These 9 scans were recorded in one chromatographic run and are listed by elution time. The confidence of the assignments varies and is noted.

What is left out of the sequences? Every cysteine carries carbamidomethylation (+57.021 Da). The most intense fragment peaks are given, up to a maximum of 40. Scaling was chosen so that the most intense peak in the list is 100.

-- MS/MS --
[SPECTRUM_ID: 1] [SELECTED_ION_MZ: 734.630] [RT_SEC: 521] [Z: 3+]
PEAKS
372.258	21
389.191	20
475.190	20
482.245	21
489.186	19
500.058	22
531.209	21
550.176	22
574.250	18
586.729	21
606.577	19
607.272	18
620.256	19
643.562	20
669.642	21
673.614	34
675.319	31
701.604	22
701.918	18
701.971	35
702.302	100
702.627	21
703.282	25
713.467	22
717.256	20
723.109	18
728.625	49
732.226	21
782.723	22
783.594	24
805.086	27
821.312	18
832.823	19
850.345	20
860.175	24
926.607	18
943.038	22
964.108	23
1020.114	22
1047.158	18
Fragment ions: 701.971 (prec-H3PO4 3+) | 728.625 (prec-H2O 3+) | 850.345 (b7)
Call: LRS[+79.9663]PSNDSAHRSGDDQS[+79.9663]GR
Match probability: 40%
Alternative assignments: LRSPS[+79.9663]NDSAHRSGDDQS[+79.9663]GR 10%; LRS[+79.9663]PSNDSAHRS[+79.9663]GDDQSGR 5%
Localization is not certain.

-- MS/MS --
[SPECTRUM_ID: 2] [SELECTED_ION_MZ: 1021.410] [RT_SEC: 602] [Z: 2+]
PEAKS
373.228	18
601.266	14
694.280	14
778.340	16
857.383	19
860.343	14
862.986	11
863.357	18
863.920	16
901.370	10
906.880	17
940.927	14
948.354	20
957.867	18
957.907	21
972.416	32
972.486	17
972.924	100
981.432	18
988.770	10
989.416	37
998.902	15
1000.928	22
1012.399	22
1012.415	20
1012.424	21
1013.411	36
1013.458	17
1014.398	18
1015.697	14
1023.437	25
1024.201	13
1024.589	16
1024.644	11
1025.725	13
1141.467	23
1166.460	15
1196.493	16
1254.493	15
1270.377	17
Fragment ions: 857.383 (y16-H3PO4 2+) | 948.354 (b17 2+) | 972.416 (prec-H3PO4 2+) | 989.416 (prec-CH4SO 2+) | 1012.399 (prec-H2O 2+) | 1141.467 (b11) | 1166.460 (y9)
Call: TESSPSEASQHSM[+15.9949]QS[+79.9663]PQK
Match probability: 40%
Alternative assignments: TESSPSEASQHS[+79.9663]M[+15.9949]QSPQK 15%
Localization is not certain.

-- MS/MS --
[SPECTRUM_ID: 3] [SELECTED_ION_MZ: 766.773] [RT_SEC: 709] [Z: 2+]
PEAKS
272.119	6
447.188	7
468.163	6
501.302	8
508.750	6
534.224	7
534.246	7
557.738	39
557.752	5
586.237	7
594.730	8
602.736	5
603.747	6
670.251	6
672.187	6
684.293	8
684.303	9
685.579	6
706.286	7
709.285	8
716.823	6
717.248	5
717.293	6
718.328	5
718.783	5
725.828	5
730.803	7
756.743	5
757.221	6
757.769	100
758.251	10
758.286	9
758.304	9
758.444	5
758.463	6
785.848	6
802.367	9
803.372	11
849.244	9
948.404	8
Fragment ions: 672.187 (internal-PDY[+79.9663]SE) | 684.293 (b6) | 757.769 (prec-H2O 2+) | 758.251 (prec-NH3 2+) | 849.244 (y5)
Call: EGREPDY[+79.9663]SEY[+79.9663]K
Match probability: 45%
Alternative assignments: EGREPDY[+79.9663]S[+79.9663]EYK 10%
Localization is not certain.

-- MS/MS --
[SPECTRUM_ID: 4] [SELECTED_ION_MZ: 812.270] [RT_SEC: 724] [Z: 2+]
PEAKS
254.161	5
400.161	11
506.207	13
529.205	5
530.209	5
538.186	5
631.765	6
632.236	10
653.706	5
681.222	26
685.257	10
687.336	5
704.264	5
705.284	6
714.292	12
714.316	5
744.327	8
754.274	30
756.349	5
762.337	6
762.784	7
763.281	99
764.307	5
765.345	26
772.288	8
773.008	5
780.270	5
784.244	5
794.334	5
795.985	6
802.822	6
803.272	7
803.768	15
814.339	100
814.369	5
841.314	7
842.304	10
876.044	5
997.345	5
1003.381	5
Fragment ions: 400.161 (b3) | 506.207 (y4) | 529.205 (b4) | 632.236 (y11-H3PO4 2+) | 681.222 (y11 2+) | 685.257 (b6-H3PO4) | 763.281 (prec-H3PO4 2+) | 803.272 (prec-H2O 2+) | 803.768 (prec-NH3 2+) | 841.314 (y7) | 997.345 (y9-H3PO4)
Call: FDHESS[+79.9663]PGT[+79.9663]DEDK
Match probability: 50%
Alternative assignments: FDHES[+79.9663]SPGT[+79.9663]DEDK 30%; FDHES[+79.9663]S[+79.9663]PGTDEDK 15%
Localization is not certain.

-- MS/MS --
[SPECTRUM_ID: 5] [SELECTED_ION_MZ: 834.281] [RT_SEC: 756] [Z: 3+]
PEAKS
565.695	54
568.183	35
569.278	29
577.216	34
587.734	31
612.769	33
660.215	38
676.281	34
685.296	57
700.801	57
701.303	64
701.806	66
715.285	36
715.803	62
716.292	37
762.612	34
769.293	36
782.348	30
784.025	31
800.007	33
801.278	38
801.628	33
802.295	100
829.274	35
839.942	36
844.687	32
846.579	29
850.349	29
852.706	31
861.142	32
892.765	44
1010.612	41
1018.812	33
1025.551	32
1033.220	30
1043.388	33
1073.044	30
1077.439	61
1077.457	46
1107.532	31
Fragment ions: 587.734 (b10 2+) | 801.628 (prec-H3PO4 3+)
Call: GFEEEHKDSDDDS[+79.9663]S[+79.9663]DDEQEK
Match probability: 40%
Alternative assignments: GFEEEHKDS[+79.9663]DDDS[+79.9663]SDDEQEK 15%
Localization is not certain.

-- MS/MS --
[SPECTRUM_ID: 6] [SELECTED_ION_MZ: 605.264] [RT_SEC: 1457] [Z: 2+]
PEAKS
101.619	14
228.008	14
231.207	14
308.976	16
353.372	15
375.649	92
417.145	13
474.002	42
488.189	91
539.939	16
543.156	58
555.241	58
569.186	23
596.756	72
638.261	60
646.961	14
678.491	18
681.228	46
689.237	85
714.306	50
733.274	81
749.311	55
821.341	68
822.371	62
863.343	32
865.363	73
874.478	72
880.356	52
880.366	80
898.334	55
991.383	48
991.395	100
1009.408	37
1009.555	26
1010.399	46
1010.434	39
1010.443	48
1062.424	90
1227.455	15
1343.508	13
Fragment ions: 555.241 (b5-NH3) | 596.756 (prec-NH3 2+) | 638.261 (y4) | 863.343 (y6-NH3) | 880.356 (y6) | 898.334 (b7-H2O) | 991.395 (y7-H2O) | 1009.408 (y7)
Call: SLENQTY[+79.9663]FK
Match probability: 90%
Chemical formula: C51H77N12O20P; Monoisotopic mass: 1208.5115 Da

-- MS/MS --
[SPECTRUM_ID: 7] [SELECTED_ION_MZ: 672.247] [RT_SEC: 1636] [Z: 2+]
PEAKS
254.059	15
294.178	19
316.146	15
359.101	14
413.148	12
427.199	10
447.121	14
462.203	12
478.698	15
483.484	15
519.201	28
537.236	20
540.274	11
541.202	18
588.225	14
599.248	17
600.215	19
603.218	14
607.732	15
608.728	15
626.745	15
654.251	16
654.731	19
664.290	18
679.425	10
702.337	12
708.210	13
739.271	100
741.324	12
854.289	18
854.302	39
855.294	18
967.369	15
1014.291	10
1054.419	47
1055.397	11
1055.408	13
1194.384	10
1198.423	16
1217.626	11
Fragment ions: 294.178 (y2) | 359.101 (b3-H2O) | 519.201 (y8-NH3 2+) | 607.732 (y9 2+) | 739.271 (y5) | 854.302 (y6) | 967.369 (y7) | 1054.419 (y8)
Call: ECSLDSDY[+79.9663]FK
Match probability: 99%
Chemical formula: C54H79N12O24PS; Monoisotopic mass: 1342.4788 Da

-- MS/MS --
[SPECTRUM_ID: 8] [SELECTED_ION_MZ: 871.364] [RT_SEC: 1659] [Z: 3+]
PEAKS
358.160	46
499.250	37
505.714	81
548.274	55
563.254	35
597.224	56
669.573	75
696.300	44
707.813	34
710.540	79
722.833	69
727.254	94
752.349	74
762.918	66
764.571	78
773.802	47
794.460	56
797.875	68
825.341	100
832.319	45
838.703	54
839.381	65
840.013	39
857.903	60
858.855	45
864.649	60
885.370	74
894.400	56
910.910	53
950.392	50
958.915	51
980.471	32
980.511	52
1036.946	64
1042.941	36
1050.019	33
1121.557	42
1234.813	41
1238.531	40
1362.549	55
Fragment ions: 499.250 (y5-H3PO4) | 597.224 (y5) | 696.300 (y6) | 752.349 (b7) | 825.341 (y7) | 838.703 (prec-H3PO4 3+) | 858.855 (b15 2+) | 885.370 (b16-H2O 2+) | 950.392 (b17-NH3 2+) | 958.915 (b17 2+) | 980.471 (b9) | 1042.941 (b19-H3PO4 2+)
Call: SHISETPLDSES[+79.9663]PQQAEVS[+79.9663]PDAK
Match probability: 60%
Alternative assignments: SHISETPLDS[+79.9663]ESPQQAEVS[+79.9663]PDAK 25%
Localization is not certain.

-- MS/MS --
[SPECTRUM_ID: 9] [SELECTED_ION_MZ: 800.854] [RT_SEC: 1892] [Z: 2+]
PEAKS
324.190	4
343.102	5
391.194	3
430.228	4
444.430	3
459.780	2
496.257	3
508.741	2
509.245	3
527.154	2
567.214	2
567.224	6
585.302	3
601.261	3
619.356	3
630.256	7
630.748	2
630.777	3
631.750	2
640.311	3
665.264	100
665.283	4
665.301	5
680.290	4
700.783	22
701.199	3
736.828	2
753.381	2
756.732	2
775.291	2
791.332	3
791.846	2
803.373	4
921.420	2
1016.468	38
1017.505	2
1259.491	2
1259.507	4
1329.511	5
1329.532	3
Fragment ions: 324.190 (b3-H2O) | 430.228 (y4) | 508.741 (y9 2+) | 509.245 (y9 2+ isotope) | 567.224 (b4-H2O) | 630.256 (y10 2+) | 791.846 (prec-H2O 2+) | 1016.468 (y9) | 1259.491 (y10)
Call: ELVY[+79.9663]PPDYNPEGK
Match probability: 90%
Chemical formula: C70H102N15O26P; Monoisotopic mass: 1599.6858 Da; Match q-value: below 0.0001

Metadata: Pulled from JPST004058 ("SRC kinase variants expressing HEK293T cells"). The sample analysed here came from Homo sapiens. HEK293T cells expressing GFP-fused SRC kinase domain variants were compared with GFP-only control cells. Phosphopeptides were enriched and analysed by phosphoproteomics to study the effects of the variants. Sample details: strain: HEK293T; material: cell lysate; extract: TiO2 phosphopeptide enrichment. The proteins were cleaved with trypsin.